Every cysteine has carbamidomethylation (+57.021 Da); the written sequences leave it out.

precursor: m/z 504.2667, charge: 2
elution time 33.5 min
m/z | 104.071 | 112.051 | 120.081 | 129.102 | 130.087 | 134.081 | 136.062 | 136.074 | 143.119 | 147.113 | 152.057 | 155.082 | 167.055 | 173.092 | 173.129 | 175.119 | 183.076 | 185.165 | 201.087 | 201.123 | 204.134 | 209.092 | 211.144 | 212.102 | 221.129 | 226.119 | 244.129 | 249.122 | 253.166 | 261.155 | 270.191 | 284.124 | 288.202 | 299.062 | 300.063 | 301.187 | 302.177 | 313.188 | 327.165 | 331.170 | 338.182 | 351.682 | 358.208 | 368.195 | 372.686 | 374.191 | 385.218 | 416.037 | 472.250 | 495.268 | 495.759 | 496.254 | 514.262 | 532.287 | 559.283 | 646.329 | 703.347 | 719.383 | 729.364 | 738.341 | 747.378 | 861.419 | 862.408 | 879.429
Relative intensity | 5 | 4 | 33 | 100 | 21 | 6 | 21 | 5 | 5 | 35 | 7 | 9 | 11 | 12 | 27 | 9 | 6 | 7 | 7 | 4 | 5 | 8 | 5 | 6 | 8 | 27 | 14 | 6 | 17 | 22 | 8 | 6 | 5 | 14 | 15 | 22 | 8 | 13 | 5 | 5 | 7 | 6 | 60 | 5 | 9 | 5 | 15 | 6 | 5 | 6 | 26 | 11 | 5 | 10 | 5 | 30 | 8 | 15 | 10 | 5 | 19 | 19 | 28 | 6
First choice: IRDFNTNK
Confidence: near certain, 99%
Modified residues: none; Molecular formula: C43H70N14O14; Matched intensity: 44%; Bonds covered: 6 of 7; Measured neutral mass: 1006.519 Da; Cleavage: one end was not made by the enzyme; Residues the ladder does not order: I1-R2
Identified fragments:
120.081  imm F
129.102  y1-H2O+
130.087  y1-NH3+
147.113  y1+
244.129  y2-NH3+
253.166  b2-NH3+
261.155  y2+
270.191  b2+
368.195  b3-NH3+
374.191  b6++
385.218  b3+
532.287  b4+
646.329  b5+
719.383  a6+
729.364  b6-H2O+
738.341  y6+
747.378  b6+
861.419  b7+

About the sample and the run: Biological source: Homo sapiens. Recorded for this sample: material: CD4+ T helper cells (TH0 culture); treatment: UV crosslinking; extract: oligo-dT RNA interactome capture eluate, RNase treated. The digestion used trypsin. The peptide ions were fragmented by HCD; the mass spectrometer was Q Exactive HF.